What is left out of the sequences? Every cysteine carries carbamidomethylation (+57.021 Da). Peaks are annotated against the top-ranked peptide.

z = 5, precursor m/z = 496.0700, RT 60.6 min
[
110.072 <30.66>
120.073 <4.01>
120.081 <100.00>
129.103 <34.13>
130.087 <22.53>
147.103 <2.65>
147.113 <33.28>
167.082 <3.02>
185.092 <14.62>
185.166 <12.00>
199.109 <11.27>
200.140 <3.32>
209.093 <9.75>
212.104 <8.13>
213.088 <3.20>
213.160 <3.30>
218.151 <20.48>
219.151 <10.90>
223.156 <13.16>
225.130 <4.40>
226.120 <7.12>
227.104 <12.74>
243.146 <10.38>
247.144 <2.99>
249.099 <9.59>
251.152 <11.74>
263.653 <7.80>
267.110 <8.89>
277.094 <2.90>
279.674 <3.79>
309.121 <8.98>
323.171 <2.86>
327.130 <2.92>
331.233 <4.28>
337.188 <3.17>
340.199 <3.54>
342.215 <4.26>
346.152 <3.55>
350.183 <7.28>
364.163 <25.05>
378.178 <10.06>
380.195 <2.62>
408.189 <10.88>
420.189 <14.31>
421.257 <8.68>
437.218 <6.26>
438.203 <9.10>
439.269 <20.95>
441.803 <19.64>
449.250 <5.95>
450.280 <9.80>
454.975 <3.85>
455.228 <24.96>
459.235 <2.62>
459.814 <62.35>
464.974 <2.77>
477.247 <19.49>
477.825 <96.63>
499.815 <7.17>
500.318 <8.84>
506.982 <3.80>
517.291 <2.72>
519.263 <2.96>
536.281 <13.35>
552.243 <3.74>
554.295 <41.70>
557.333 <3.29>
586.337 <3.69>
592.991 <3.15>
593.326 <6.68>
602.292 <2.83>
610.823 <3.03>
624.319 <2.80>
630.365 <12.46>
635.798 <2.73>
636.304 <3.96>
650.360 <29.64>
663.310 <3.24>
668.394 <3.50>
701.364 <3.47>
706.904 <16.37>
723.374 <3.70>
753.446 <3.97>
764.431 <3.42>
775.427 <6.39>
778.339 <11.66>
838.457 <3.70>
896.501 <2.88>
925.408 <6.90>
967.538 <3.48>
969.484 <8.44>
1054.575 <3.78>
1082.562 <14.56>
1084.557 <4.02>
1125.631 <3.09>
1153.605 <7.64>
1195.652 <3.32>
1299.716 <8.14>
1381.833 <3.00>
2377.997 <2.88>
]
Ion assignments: 120.08: imm F; 554.30: b5+; 129.10: y1-H2O+; 147.11: y1+; 110.07: imm H; 650.36: y12++; 364.16: internal-PEH; 455.23: b4+; 130.09: y1-NH3+; 439.27: internal-PNKV; 218.15: y2+; 477.25: internal-PEHI; 706.90: y13++; 185.09: a2+; 536.28: b5-H2O+; 630.37: y6+; 450.28: y8++; 438.20: b4-NH3+; 309.12: b3-H2O+; 500.32: y9++ isotope; 1299.72: y12+; 499.82: y9++; 775.43: y14++; 437.22: b4-H2O+; 331.23: y3+; 342.22: internal-NKV; 586.34: internal-PNKVF; 346.15: internal-PEH-H2O; 340.20: internal-PNK; 701.36: b6+; 200.14: y2-H2O+; 557.33: y10++; 663.31: internal-PEHIGE; 213.09: b2+; 327.13: b3+; 517.29: y14+++; 380.20: internal-EHI
Rank 1: DPNKVFPEHIGEDVLRPAMLAK [very high, 99%]
Mods: none
Intensity explained: 51%
Bonds covered: 15 of 21
Observed mass: 2475.314 Da

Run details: The sample under study is from Homo sapiens. Enzyme used for proteolysis: trypsin. Fragmentation was done with HCD.